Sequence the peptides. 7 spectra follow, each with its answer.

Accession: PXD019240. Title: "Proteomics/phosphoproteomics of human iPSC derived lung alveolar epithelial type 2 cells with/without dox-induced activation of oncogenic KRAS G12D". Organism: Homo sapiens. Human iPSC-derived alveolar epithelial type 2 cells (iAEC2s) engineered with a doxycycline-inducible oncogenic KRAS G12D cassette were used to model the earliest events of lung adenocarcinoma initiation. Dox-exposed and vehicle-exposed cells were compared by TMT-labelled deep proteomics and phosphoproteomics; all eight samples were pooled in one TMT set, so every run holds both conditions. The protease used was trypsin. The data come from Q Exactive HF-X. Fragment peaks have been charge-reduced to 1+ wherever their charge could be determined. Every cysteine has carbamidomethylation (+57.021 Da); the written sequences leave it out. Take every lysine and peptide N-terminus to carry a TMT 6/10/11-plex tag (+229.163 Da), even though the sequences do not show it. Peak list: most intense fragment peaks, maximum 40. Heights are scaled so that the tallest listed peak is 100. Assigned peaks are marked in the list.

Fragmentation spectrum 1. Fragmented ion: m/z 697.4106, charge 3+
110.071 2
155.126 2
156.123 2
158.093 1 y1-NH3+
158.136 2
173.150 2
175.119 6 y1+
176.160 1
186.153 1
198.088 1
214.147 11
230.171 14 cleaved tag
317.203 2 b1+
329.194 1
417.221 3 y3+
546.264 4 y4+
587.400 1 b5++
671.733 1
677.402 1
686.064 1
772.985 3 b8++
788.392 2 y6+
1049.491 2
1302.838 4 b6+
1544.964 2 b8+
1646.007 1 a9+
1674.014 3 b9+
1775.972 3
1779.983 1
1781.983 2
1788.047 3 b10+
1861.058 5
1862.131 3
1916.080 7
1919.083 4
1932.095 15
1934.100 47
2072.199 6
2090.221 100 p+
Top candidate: SAKKAELEENQR
Assignment confidence: probable

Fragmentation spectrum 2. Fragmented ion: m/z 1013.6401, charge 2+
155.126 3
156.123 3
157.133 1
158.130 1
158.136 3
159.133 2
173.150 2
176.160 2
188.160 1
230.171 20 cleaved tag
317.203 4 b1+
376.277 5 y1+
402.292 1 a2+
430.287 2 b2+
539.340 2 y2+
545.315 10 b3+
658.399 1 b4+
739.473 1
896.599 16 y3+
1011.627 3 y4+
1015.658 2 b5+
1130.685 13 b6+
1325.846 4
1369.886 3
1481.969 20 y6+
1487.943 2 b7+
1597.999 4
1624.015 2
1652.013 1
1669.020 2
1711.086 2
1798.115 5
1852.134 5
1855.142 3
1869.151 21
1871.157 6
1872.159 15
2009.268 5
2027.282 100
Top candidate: SIDLKDKYK
Assignment confidence: confident

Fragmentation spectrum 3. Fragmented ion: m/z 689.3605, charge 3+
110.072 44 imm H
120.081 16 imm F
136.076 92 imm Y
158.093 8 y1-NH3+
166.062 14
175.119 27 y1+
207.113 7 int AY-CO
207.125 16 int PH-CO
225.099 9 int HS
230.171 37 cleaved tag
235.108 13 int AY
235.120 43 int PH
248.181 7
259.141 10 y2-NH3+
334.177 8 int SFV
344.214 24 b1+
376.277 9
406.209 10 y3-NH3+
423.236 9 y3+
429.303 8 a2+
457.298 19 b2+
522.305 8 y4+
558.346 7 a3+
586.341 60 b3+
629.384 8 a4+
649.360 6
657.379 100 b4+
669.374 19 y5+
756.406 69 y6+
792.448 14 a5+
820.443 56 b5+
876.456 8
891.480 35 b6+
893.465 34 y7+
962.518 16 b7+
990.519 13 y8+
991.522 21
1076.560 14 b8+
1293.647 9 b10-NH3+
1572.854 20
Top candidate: NLEAYAANPHSFVFTR
Assignment confidence: confident

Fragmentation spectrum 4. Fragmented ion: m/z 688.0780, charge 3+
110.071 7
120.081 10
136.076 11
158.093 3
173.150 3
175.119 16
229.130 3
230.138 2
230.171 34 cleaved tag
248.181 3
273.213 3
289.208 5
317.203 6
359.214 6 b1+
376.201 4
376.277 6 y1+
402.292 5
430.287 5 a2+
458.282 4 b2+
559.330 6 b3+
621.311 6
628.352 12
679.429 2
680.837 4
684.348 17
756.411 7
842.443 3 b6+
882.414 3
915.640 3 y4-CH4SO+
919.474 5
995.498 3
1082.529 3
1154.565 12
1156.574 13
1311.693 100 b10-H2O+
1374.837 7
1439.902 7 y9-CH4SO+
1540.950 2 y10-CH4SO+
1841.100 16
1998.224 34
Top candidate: EVTPEGLQM[Oxidation]VKK
Assignment confidence: probable

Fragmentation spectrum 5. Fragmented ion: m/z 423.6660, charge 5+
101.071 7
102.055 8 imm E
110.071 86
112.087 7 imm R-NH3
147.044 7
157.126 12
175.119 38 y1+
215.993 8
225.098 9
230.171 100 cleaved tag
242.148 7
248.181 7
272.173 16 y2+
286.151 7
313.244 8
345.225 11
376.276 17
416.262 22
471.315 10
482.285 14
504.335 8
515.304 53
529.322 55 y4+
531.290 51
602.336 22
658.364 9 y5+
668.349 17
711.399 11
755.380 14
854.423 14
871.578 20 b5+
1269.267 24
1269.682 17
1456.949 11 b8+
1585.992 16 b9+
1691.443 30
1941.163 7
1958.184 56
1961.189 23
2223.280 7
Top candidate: KVAGGVKEETRPR
Assignment confidence: probable

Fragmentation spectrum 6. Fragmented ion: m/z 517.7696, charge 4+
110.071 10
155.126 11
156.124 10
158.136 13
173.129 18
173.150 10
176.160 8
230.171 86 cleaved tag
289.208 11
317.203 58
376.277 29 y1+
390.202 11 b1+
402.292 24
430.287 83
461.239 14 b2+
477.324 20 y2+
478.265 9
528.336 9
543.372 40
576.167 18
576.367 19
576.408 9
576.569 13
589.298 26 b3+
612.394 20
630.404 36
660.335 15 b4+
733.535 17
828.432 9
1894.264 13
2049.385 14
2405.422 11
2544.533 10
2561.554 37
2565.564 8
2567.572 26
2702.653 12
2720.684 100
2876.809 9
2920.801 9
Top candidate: CAQAQTGIDLSGCTK
Assignment confidence: probable

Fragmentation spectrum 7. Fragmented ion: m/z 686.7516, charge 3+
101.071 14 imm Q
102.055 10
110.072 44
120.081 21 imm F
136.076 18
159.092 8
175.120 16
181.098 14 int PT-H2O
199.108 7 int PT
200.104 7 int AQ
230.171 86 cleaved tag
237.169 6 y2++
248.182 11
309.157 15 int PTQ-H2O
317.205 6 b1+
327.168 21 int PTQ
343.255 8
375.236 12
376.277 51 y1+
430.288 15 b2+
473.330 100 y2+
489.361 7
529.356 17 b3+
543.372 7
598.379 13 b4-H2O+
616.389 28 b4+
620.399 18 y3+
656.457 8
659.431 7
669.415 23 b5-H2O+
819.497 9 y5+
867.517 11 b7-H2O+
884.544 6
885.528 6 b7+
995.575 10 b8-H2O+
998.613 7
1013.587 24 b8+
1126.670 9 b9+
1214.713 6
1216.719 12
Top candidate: SLVSAPTQILAQFPK
Assignment confidence: confident